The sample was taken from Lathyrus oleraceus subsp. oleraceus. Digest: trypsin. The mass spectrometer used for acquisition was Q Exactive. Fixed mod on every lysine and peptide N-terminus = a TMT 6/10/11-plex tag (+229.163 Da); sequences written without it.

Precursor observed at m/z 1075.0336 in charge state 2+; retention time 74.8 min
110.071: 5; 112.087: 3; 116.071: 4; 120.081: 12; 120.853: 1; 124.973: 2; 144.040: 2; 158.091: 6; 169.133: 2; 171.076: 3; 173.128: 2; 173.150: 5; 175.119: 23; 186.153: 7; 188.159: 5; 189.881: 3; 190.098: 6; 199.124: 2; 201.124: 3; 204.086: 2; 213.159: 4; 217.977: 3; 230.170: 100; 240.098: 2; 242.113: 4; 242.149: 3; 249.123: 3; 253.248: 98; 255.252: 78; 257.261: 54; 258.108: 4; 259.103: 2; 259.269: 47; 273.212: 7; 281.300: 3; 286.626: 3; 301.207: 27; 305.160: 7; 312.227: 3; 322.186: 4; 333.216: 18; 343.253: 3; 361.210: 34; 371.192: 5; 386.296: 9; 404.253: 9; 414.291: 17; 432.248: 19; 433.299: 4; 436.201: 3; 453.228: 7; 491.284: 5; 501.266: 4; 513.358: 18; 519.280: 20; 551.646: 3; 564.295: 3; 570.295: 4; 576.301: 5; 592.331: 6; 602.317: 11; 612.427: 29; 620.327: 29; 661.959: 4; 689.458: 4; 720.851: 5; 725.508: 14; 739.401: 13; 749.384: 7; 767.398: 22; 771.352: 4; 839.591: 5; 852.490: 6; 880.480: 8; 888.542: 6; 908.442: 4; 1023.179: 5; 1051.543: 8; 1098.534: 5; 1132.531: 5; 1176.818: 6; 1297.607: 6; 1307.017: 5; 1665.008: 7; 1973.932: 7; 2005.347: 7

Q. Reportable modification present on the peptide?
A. No modifications to list.

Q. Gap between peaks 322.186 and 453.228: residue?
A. The spacing of 131.042 matches methionine (M), whose residue mass is 131.040.

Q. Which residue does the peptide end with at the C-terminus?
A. Arginine, symbol R.

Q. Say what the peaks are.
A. 175.119 [y1] | 322.186 [y2] | 453.228 [y3] | 1098.534 [y9] | 361.210 [b1] | 432.248 [b2] | 519.280 [b3] | 620.327 [b4] | 767.398 [b5] | 880.480 [b6] | 1051.543 [b8] | 158.091 [y1-NH3] | 305.160 [y2-NH3] | 436.201 [y3-NH3] | 501.266 [b3-H2O] | 602.317 [b4-H2O] | 749.384 [b5-H2O] | 333.216 [a1] | 404.253 [a2] | 491.284 [a3] | 592.331 [a4] | 739.401 [a5] | 852.490 [a6] | 259.103 [internal GNS] | 371.192 [internal IQE] | 112.087 [imm(R-NH3)] | 120.081 [imm(F)] | 230.170 [cleaved tag]

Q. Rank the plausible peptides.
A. MASTFIGNSTSIQEMFR (almost certain)

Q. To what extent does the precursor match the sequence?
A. Theoretical m/z = 1075.0346, thus error = -0.9 ppm.

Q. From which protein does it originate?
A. Tubulin beta-3 chain (TUBB3, P29502, Pisum sativum), residues 354 to 370 (not unique: other genes encoding it, 9).

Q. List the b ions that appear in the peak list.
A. b1, b2, b3, b4, b5, b6 and b8.